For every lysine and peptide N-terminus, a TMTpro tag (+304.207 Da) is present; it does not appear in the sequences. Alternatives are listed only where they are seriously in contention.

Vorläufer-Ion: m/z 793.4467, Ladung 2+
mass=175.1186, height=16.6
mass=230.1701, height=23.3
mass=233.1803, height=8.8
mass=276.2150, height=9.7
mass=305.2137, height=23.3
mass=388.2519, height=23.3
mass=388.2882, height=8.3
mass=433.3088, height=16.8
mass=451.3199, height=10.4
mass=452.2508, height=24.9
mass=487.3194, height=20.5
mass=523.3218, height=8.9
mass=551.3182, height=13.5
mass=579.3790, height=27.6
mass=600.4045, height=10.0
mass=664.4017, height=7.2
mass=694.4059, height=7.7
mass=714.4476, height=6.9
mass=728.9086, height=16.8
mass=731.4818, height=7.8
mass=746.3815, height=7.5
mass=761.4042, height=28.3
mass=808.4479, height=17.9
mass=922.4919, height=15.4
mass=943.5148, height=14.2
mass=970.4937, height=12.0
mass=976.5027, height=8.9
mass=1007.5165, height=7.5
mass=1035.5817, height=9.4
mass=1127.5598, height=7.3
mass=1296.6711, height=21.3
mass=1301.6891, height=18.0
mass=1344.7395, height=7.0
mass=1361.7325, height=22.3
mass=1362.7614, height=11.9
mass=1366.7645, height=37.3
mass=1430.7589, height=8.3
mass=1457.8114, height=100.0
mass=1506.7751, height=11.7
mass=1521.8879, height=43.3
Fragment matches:
m/z 579.3790: y(2)
m/z 452.2508: b(1)
m/z 305.2137: cleaved tag
m/z 487.3194: b(2)-CH4SO
m/z 808.4479: y(4)
m/z 433.3088: y(1)-H2O
m/z 922.4919: y(5)
m/z 943.5148: b(6)-CH4SO
m/z 551.3182: b(2)
m/z 451.3199: y(1)
m/z 600.4045: b(3)-CH4SO
m/z 1035.5817: y(6)
m/z 523.3218: a(2)
m/z 694.4059: y(3)
m/z 1007.5165: b(6)
m/z 664.4017: b(3)
m/z 714.4476: b(4)-CH4SO
Potential peptides: {"M[Oxidation]VLNNDQK": "99%"}
Modifications: oxidation on M1 | Elemental formula: C55[13C]14H118N14[15N]4O21S | Calculated mass: 1584.8791 Da | Bonds covered: 7 of 7 | Protein match: Thrombospondin-4 (Thbs4, Q9Z1T2) | Protein positions: 550-557 | Neutral mass: 1584.879 Da | Order not fixed by the main ion series: none

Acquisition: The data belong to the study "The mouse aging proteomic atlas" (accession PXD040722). The sample material stems from Mus musculus. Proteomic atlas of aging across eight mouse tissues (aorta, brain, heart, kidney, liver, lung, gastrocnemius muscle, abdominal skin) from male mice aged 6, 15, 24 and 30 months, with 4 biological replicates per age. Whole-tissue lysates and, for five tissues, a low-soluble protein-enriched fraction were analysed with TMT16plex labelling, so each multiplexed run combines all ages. Sample conditions: strain: C57BL/6J; genotype: wild type; mixed in run: ages 6, 15, 24 and 30 months. The digest was prepared with trypsin. The peptides were measured on Orbitrap Fusion Lumos.